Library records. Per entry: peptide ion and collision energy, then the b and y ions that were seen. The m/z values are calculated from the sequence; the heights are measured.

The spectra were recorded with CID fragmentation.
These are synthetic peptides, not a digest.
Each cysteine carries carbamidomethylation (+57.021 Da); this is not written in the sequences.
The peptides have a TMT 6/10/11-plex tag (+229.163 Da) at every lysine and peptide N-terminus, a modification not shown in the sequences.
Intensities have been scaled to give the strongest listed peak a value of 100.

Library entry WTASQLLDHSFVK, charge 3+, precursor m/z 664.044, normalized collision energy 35
376.276 45 y1
416.250 7 b1
423.755 31 y5(2+)
475.344 56 y2
517.297 4 b2
537.811 4 y7(2+)
588.334 14 b3
622.413 82 y3
641.343 40 b9(2+)
684.859 45 b10(2+)
701.898 2 y10(2+)
709.445 100 y4
737.417 3 y11(2+)
758.393 27 b11(2+)
787.941 6 y12(2+)
803.425 34 b5
807.927 18 b12(2+)
846.503 16 y5
916.509 41 b6
961.530 18 y6
1029.593 24 b7
1074.615 4 y7
1144.620 58 b8

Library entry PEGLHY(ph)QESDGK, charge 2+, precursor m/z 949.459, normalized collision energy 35
327.223 1 b1
376.276 9 y1
433.297 100 y2
456.266 29 b2
503.733 1 b6(2+)
513.287 17 b3
548.324 5 y3
568.247 1 y7(2+)
626.371 21 b4
632.284 2 b8(2+)
635.356 15 y4
636.777 4 y8(2+)
675.800 2 b9(2+)
721.829 2 y10(2+)
733.314 2 b10(2+)
763.430 21 b5
764.399 10 y5
786.351 3 y11(2+)
892.457 19 y6
1006.460 8 b6
1134.518 4 b7
1135.487 20 y7
1263.561 12 b8
1272.546 17 y8
1350.593 4 b9
1385.630 14 y9
1442.651 25 y10
1465.620 96 b10
1522.641 3 b11
1571.694 3 y11

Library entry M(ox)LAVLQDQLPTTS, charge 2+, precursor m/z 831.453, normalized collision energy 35
377.206 1 b1
405.198 51 y4
490.290 2 b2
518.282 8 y5
561.327 6 b3
646.341 2 y6
660.395 23 b4
761.368 28 y7
773.479 14 b5
889.426 6 y8
901.538 15 b6
1002.510 13 y9
1016.565 4 b7
1101.579 3 y10
1144.623 11 b8
1172.616 1 y11
1257.707 100 b9

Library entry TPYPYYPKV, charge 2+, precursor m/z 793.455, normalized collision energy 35
331.218 40 b1
475.344 2 y2
498.292 14 y6(2+)
572.397 81 y3
579.823 2 y7(2+)
591.334 31 b3
628.350 5 y8(2+)
688.387 1 b4
735.460 68 y4
851.450 13 b5
898.524 4 y5
995.576 70 y6
1014.513 33 b6
1158.640 6 y7
1255.692 100 y8

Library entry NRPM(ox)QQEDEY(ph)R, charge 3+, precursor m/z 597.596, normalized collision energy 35
175.119 2 y1
250.661 2 b2(2+)
331.613 2 y4(2+)
372.705 4 b4(2+)
396.134 1 y5(2+)
418.149 53 y2
436.734 3 b5(2+)
460.163 1 y6(2+)
500.314 6 b2
500.763 6 b6(2+)
524.193 5 y7(2+)
547.191 25 y3
565.285 100 b7(2+)
622.798 36 b8(2+)
646.237 5 y9(2+)
662.218 11 y4
687.319 65 b9(2+)
744.402 2 b4
791.261 2 y5
808.834 9 b10(2+)
919.319 1 y6
1047.378 2 y7

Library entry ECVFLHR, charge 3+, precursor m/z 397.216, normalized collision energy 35
156.593 2 y2(2+)
312.178 55 y2
359.213 10 b1
416.218 3 y6(2+)
425.262 100 y3
508.265 6 b6(2+)
519.243 65 b2
572.330 74 y4
618.312 70 b3
671.399 2 y5
765.380 21 b4
878.464 5 b5

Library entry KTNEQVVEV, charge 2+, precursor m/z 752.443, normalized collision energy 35
466.284 8 b4(2+)
530.314 28 b5(2+)
579.848 55 b6(2+)
587.428 2 b1
629.382 100 b7(2+)
693.903 79 b8(2+)
702.367 11 y6
931.561 3 b4
1059.620 3 b5
1158.688 5 b6
1257.757 2 b7

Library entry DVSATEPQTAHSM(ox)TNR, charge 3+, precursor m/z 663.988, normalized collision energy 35
345.197 3 b1
381.172 7 y6(2+)
390.210 2 y3
444.266 3 b2
467.214 3 y8(2+)
531.298 7 b3
537.245 3 y4
579.770 41 y10(2+)
602.335 10 b4
624.277 15 y5
683.844 10 b11(2+)
703.382 11 b5
727.360 7 b12(2+)
761.336 21 y6
773.849 2 y14(2+)
800.877 2 b13(2+)
823.384 2 y15(2+)
832.373 100 y7
851.401 2 b14(2+)
908.423 5 b15(2+)
933.421 11 y8
1057.536 3 b8
1158.532 7 y10
1229.621 5 b10

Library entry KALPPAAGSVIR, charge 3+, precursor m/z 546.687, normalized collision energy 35
175.119 3 y1
294.218 11 b1(2+)
329.736 48 b2(2+)
385.730 100 y8(2+)
387.271 31 y3
434.256 27 y9(2+)
434.805 27 b4(2+)
518.850 6 b6(2+)
526.317 1 y11(2+)
531.325 5 y5
554.368 2 b7(2+)
582.879 4 b8(2+)
587.428 3 b1
602.362 6 y6
626.395 12 b9(2+)
658.465 7 b2
673.399 7 y7
675.929 5 b10(2+)
732.471 4 b11(2+)
770.452 22 y8
771.549 31 b3
867.505 63 y9
868.602 31 b4
980.589 2 y10
1051.626 2 y11

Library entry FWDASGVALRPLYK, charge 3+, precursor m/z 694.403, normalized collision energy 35
376.276 16 y1
377.239 13 b1
453.292 2 y5(2+)
509.834 3 y6(2+)
539.339 11 y2
545.353 3 y7(2+)
563.318 5 b2
594.887 5 y8(2+)
623.398 4 y9(2+)
652.423 9 y3
666.867 67 b10(2+)
678.345 67 b3
702.432 100 y11(2+)
749.476 58 y4
759.946 9 y12(2+)
771.935 1 b12(2+)
836.414 3 b5
852.985 44 y13(2+)
893.435 9 b6
905.577 2 y5
992.504 6 b7
1018.661 2 y6
1063.541 8 b8
1089.698 2 y7
1176.625 4 b9
1245.788 1 y9
1332.820 2 y10

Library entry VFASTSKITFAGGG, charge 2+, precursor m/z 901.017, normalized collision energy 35
329.239 24 b1
476.307 12 b2
547.344 18 b3
584.332 24 y10(2+)
590.361 24 b7(2+)
627.848 24 y11(2+)
634.376 12 b4
646.903 24 b8(2+)
697.426 53 b9(2+)
735.424 6 b5
770.961 59 b10(2+)
806.479 100 b11(2+)
822.456 12 b6
834.990 76 b12(2+)
863.501 41 b13(2+)
1066.609 12 y9
1167.657 6 y10
1254.689 12 y11
1292.798 6 b8
1325.726 12 y12
1472.795 29 y13

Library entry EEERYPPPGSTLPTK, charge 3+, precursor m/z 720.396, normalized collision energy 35
287.692 5 y3(2+)
344.234 2 y4(2+)
359.213 7 b1
376.276 17 y1
387.203 21 b4(2+)
468.735 12 b5(2+)
477.323 10 y2
488.255 16 b2
515.311 2 y8(2+)
517.261 8 b6(2+)
563.837 19 y9(2+)
565.788 16 b7(2+)
574.376 100 y3
612.363 30 y10(2+)
614.314 5 b8(2+)
617.298 12 b3
642.825 7 b9(2+)
686.341 14 b10(2+)
687.460 24 y4
693.895 7 y11(2+)
736.865 46 b11(2+)
771.946 18 y12(2+)
773.399 10 b4
788.508 4 y5
793.407 79 b12(2+)
836.467 22 y13(2+)
875.540 5 y6
892.457 6 b14(2+)
900.988 6 y14(2+)
932.561 4 y7
936.462 10 b5
1029.614 9 y8
1033.515 2 b6
1126.667 5 y9
1223.720 10 y10
1284.642 5 b9
1386.783 1 y11
1472.722 2 b11
1585.806 5 b12

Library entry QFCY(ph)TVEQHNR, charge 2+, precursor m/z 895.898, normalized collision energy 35
289.162 9 y2
342.165 3 y5(2+)
358.229 56 b1
426.221 41 y3
505.297 47 b2
554.279 100 y4
563.737 6 y8(2+)
643.753 16 y9(2+)
665.328 45 b3
683.322 47 y5
717.287 81 y10(2+)
751.820 41 b9(2+)
782.390 60 y6
808.842 54 b10(2+)
883.438 19 y7
908.357 16 b4
1009.405 17 b5
1108.474 40 b6
1126.468 27 y8
1237.516 92 b7
1286.498 33 y9
1365.575 40 b8
1433.567 61 y10
1502.634 17 b9
1616.677 49 b10

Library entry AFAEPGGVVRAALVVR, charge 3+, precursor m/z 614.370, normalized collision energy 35
175.119 2 y1
274.187 1 y2
301.207 5 b1
373.256 2 y3
392.761 1 y7(2+)
442.295 2 y8(2+)
448.276 7 b2
486.340 3 y4
491.830 3 y9(2+)
519.313 12 b3
520.340 5 y10(2+)
548.851 4 y11(2+)
557.377 7 y5
597.378 100 y12(2+)
607.348 7 b10(2+)
628.414 11 y6
642.867 2 b11(2+)
648.355 66 b4
661.899 4 y13(2+)
678.385 4 b12(2+)
697.417 6 y14(2+)
734.927 17 b13(2+)
770.952 17 y15(2+)
784.515 27 y7
802.430 2 b6
833.996 24 b15(2+)
859.451 6 b7
958.520 4 b8